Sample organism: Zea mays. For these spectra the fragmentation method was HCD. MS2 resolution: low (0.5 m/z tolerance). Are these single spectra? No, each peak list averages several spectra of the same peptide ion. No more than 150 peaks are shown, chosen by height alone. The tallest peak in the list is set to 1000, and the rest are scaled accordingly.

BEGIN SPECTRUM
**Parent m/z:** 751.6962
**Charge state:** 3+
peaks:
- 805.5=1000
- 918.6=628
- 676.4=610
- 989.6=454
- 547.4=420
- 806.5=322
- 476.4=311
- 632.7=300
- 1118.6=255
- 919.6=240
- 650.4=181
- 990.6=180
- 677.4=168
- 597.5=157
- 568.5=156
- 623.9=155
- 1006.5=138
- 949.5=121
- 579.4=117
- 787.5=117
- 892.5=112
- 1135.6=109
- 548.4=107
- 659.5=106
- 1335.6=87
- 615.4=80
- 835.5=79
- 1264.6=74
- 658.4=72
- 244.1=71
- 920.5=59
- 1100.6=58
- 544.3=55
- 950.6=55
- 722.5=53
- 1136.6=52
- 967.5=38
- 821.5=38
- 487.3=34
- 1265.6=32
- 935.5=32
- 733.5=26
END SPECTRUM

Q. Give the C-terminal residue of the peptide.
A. R, that is, arginine.

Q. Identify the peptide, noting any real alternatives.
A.
1. APHTTAAAGGGGGEEALEEASTLR | 99%

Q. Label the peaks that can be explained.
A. y(4) at 476.4, y(5) at 547.4, y(5) iso1 at 548.4, b(14)++ at 568.5, b(6) at 579.4, b(15)-H2O++ at 623.9, b(15)++ at 632.7, b(7) at 650.4, y(6)-H2O at 658.4, b(16)-H2O++ at 659.5, y(6) at 676.4, y(6) iso1 at 677.4, y(7)-H2O at 787.5, y(7) at 805.5, y(7) iso1 at 806.5, b(10) at 835.5, b(11) at 892.5, y(8) at 918.6, y(8) iso1 at 919.6, b(12) at 949.5, b(12) iso1 at 950.6, y(9) at 989.6, y(9) iso1 at 990.6, b(13) at 1006.5, y(10)-H2O at 1100.6, y(10) at 1118.6, b(14) at 1135.6, b(14) iso1 at 1136.6, b(15) at 1264.6, b(15) iso1 at 1265.6, b(16) at 1335.6